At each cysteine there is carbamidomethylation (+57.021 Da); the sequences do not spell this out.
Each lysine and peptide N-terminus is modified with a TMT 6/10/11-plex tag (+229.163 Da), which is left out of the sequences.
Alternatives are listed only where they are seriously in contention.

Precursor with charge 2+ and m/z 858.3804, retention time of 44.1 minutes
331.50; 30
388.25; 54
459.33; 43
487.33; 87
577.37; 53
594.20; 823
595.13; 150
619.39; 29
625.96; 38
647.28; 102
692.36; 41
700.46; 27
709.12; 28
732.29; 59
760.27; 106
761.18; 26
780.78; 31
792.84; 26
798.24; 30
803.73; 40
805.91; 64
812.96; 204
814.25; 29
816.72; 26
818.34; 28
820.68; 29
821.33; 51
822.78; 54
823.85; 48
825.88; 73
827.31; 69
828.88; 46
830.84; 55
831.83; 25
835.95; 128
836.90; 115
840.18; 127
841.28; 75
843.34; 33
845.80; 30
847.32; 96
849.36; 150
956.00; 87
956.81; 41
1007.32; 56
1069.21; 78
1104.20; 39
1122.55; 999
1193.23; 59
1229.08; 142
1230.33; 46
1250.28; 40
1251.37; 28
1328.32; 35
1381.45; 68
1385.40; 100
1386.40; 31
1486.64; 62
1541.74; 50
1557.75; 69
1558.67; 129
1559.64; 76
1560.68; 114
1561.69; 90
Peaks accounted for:
594.20: y5+
709.12: y6+
956.00: y8+
1069.21: y9+
1229.08: y10+
1328.32: y11+
1385.40: y12+
388.25: b2+
487.33: b3+
647.28: b4+
760.27: b5+
847.32: b6+
1007.32: b7+
1122.55: b8+
1193.23: b9+
1250.28: b10+
1381.45: b11+
459.33: a3+
732.29: a5+
849.36: precursor-H2O++
595.13: y5+ 13C
761.18: b5+ 13C
956.81: y8+ 13C
1251.37: b10+ 13C
1386.40: y12+ 13C
Suggested sequence: TGVCISCDAGMCR
Estimated confidence: 0.99
Other candidates: -
Chemical formula: C63[13C]4H115N20[15N]O23S4
Calculated monoisotopic mass: 1714.7462 Da
Intensity explained: 60%
Taxon: Homo sapiens
Precursor neutral mass: 1714.746 Da

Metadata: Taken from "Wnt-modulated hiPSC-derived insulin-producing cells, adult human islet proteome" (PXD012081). The sample under study is from Homo sapiens. The digesting enzyme was trypsin. MS2 spectra: CID, acquired on Orbitrap Fusion. Fragment masses are of low resolution, good to about 0.5 m/z.